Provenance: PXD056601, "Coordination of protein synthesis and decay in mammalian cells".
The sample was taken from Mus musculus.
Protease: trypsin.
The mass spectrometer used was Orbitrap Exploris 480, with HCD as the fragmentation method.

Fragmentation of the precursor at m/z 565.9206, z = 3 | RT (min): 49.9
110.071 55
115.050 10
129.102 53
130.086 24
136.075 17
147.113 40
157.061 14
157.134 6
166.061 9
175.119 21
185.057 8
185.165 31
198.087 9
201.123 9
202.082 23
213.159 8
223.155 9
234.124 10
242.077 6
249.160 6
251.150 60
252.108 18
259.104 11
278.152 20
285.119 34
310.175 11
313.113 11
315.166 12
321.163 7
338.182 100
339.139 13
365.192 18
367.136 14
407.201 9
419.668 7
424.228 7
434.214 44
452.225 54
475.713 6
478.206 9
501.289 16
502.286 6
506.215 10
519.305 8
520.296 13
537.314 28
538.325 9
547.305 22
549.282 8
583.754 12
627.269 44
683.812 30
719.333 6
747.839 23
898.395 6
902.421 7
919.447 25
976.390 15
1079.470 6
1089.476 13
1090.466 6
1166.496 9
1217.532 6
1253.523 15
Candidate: SNGALSSEEREEEMK
Probability correct: 99%
Elemental formula: C66H110N20O30S; Monoisotopic mass: 1694.7417 Da; Precursor mass error: -1.0 ppm; Matched intensity: 30%; Backbone bonds with an ion: 10 of 14; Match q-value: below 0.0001; Source protein: ELKS/Rab6-interacting/CAST family member 1 (Erc1, Q99MI1); Position in protein: 410-424; Organism: Mus musculus; Neutral mass: 1694.740 Da; Order not shown by the fragments: S1-N2, E9-E12
Peak annotations:
110.071 55 ?
115.050 10 ?
129.102 53 y1-H2O+
130.086 24 y1-NH3+
136.075 17 ?
147.113 40 y1+
157.061 14 ?
157.134 6 ?
166.061 9 ?
175.119 21 ?
185.057 8 b2-NH3+
185.165 31 ?
198.087 9 ?
201.123 9 ?
202.082 23 b2+
213.159 8 ?
223.155 9 ?
234.124 10 ?
242.077 6 b3-NH3+
249.160 6 ?
251.150 60 ?
252.108 18 ?
259.104 11 b3+
278.152 20 y2+
285.119 34 ?
310.175 11 ?
313.113 11 b4-NH3+
315.166 12 ?
321.163 7 ?
338.182 100 ?
339.139 13 ?
365.192 18 ?
367.136 14 ?
407.201 9 y3+
419.668 7 ?
424.228 7 ?
434.214 44 ?
452.225 54 ?
475.713 6 y7++
478.206 9 ?
501.289 16 ?
502.286 6 ?
506.215 10 ?
519.305 8 ?
520.296 13 ?
537.314 28 ?
538.325 9 ?
547.305 22 ?
549.282 8 ?
583.754 12 y9++
627.269 44 y10++
683.812 30 y11++
719.333 6 y12++
747.839 23 y13++
898.395 6 ?
902.421 7 ?
919.447 25 ?
976.390 15 ?
1079.470 6 y8+
1089.476 13 ?
1090.466 6 ?
1166.496 9 y9+
1217.532 6 ?
1253.523 15 y10+